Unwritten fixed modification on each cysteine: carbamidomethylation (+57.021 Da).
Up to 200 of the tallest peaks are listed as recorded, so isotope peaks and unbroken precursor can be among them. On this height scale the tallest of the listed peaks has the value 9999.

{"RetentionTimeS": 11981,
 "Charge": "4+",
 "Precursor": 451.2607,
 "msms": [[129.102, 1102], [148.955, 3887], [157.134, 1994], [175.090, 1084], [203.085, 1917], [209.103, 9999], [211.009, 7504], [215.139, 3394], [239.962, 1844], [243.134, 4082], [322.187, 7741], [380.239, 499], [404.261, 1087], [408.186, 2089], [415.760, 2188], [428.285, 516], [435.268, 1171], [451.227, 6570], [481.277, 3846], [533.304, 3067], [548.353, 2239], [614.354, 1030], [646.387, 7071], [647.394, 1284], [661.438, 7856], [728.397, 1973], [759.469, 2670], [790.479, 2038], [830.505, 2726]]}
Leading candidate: KLSVADNIMAILETRK, probability 0.99
Chemical formula: C78H140N22O24S; Theoretical neutral mass: 1801.0132 Da; Source protein: Lipopolysaccharide export system ATP-binding protein LptB (lptB, Q88P99); Protein positions: 92-107; Species: Pseudomonas putida; Precursor neutral mass: 1801.014 Da; Order taken from the database: K1-V4, A5-D6, T14-K16
Identified fragments: y1-H2O+ at 129.102, y6++ at 380.239, y3+ at 404.261, y7++ at 415.760, b4+ at 428.285, y8++ at 481.277, y4+ at 533.304, b6+ at 614.354, y5+ at 646.387, y5+ iso1 at 647.394, b7+ at 728.397, y6+ at 759.469, y7+ at 830.505

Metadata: Sample origin: Pseudomonas putida KT2440. Conditions of this sample: strain: PaW85 (KT2440 isogenic); material: whole cells; genotype: wild type; medium: M9 glucose + casamino acids; time: mid-log phase. Digested with trypsin. The mass spectrometer used for acquisition was LTQ Orbitrap XL.